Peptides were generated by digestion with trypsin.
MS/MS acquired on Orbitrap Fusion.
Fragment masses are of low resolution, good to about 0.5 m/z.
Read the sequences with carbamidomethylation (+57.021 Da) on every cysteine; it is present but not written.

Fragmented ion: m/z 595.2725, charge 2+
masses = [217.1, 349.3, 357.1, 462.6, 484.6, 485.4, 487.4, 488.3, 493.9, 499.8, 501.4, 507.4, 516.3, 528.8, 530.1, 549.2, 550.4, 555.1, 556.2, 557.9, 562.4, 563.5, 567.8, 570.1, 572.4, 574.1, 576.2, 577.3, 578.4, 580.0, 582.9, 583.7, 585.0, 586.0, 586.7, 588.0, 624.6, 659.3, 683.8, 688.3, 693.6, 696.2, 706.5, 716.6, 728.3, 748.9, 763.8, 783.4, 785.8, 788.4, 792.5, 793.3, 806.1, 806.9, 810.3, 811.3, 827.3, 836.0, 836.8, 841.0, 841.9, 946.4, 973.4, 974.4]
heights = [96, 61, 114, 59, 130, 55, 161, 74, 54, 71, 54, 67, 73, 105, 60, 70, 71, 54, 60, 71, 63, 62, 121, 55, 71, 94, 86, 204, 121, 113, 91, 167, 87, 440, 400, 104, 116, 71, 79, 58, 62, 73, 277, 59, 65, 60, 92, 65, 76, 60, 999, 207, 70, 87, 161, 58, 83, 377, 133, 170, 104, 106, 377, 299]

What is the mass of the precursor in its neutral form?
The value is 1188.530 Da, the product of (m/z − 1.00728) and 2.

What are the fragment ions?
217.1	b2
487.4	y8^2
549.2	y5
586.0	precursor-H2O^2
696.2	y6
728.3	b6
810.3	y7
811.3	y7 isotope
973.4	y8
974.4	y8 isotope

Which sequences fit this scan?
{"SEYNFSLSDK": "99%"}

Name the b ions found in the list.
b2 and b6.